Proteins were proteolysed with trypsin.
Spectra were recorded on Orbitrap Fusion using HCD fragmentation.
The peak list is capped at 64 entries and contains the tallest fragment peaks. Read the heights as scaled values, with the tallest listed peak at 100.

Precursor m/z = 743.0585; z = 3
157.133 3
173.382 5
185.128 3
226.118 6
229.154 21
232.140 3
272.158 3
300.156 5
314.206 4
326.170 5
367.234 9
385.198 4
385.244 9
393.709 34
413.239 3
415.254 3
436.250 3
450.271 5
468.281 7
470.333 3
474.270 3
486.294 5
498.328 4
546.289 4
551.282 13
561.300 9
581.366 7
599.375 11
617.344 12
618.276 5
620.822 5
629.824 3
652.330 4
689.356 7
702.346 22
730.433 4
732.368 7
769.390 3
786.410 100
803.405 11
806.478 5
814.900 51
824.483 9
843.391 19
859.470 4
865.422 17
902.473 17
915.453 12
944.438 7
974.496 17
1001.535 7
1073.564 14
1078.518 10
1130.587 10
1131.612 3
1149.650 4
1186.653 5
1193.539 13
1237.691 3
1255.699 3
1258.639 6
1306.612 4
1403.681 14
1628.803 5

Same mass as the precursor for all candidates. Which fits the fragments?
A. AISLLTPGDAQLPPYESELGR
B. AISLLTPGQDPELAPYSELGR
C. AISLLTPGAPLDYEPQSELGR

C, i.e. AISLLTPGAPLDYEPQSELGR.

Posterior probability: 0.99
Peak assignments: y2 at 232.140 | y4 at 474.270 | y5 at 561.300 | y6 at 689.356 | y7 at 786.410 | y7 2+ at 393.709 | y8 at 915.453 | y9 at 1078.518 | y10 at 1193.539 | y12 at 1403.681 | y12 2+ at 702.346 | y15 at 1628.803 | y15 2+ at 814.900 | y16 2+ at 865.422 | b2 at 185.128 | b3 at 272.158 | b4 at 385.244 | b5 at 498.328 | b6 at 599.375 | b9 at 824.483 | b12 at 1149.650 | y7-NH3 at 769.390 | y7-NH3 2+ at 385.198 | b4-H2O at 367.234 | b6-H2O at 581.366 | b9-H2O at 806.478 | a2 at 157.133 | a5 at 470.333 | int PQ at 226.118 | int ELG at 300.156 | int ISL at 314.206 | int PLD at 326.170 | int SLLT at 415.254 | int PGAPLD at 551.282 | int PLDYE at 618.276